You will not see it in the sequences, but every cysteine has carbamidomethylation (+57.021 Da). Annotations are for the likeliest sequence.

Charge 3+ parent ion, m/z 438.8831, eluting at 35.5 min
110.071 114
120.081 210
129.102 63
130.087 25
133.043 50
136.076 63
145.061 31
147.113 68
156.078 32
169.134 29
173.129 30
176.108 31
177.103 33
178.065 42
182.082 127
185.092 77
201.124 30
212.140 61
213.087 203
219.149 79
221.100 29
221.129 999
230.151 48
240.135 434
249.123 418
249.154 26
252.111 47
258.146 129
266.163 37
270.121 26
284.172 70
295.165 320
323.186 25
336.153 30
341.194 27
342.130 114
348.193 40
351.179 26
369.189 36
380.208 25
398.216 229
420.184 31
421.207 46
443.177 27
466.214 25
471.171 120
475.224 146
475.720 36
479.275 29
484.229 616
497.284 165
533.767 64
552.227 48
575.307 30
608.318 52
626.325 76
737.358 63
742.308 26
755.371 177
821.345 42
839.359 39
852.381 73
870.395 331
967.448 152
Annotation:
147.113  y1 +K
284.172  y2 +H
341.194  y3 +G
398.216  y4 +G
497.284  y5 +V
626.325  y6 +E
755.371  y7 +E
870.395  y8 +D
967.448  y9 +P
484.229  y9(2+)
533.767  y10(2+) +V
249.123  b2 +TF
348.193  b3 +V
129.102  y1-18
130.087  y1-17
266.163  y2-18
323.186  y3-18
380.208  y4-18
608.318  y6-18
737.358  y7-18
852.381  y8-18
475.224  y9-18(2+)
475.720  y9-17(2+)
221.129  a2
185.092  int. PD-28
213.087  int. PD
252.111  int. GGH
342.130  int. PDE
351.179  int. VGGH
471.171  int. PDEE
110.071  H immonium
120.081  F immonium
Proposed peptide: TFVPDEEVGGHK - 99%
Molecular formula: C58H87N15O20
Theoretical neutral mass: 1313.6252 Da
Explained intensity: 70%
Cleavages seen: 10 of 11
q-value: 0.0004
Taxon: Danio rerio
Observed mass: 1313.627 Da
Specificity: one end was not made by the enzyme
Order not fixed by the main ion series: T1-F2

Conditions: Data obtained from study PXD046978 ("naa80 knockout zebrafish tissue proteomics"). Sample from Danio rerio. Conditions of this sample: material: gut; genotype: wild type. Protease: trypsin. Measured on Orbitrap Exploris 480 (HCD).